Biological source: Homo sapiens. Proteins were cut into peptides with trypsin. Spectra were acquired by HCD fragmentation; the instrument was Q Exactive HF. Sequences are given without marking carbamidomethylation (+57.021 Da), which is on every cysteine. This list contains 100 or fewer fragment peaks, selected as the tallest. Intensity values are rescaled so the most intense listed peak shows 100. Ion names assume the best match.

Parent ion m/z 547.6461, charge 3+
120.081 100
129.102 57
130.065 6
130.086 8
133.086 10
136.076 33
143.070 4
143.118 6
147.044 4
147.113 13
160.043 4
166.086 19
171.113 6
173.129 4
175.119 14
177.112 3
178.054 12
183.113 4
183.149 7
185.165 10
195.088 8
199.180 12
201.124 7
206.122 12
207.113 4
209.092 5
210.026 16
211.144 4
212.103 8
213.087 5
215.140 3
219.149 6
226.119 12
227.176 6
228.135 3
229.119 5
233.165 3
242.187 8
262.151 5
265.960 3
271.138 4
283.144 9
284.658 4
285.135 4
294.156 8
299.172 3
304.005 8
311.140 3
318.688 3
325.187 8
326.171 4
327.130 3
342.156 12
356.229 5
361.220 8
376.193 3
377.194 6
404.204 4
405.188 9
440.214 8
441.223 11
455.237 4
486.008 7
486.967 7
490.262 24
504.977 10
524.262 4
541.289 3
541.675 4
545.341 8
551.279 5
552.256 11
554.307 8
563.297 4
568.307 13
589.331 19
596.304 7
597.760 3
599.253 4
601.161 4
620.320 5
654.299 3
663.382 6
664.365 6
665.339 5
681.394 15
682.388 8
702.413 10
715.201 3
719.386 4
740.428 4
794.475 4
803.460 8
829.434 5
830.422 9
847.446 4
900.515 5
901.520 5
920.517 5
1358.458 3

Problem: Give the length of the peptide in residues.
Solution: Residues: 14.

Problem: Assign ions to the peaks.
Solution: 166.086 -> y1, 563.297 -> y4, 620.320 -> y5, 719.386 -> y6, 847.446 -> y7, 242.187 -> b2, 356.229 -> b3, 568.307 -> b5, 284.658 -> b5++, 681.394 -> b6, 794.475 -> b7, 830.422 -> y7-NH3, 551.279 -> b5-NH3, 663.382 -> b6-H2O, 664.365 -> b6-NH3, 294.156 -> internal VGH, 326.171 -> internal PDL, 327.130 -> internal NPD, 342.156 -> internal GHF, 440.214 -> internal NPDL, 441.223 -> internal VGHF, 455.237 -> internal GHFL, 120.081 -> imm. F

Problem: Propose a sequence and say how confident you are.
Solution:
1. LKNPDLIQVGHFLF (prob. 99%)

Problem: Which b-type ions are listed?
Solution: b2, b3, b5, b6 and b7.

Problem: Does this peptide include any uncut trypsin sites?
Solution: The sequence shows 1: after K2.

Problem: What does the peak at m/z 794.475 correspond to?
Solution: m/z 794.475 is assigned as b7, that is, the first 7 residues (LKNPDLI), charge 1+.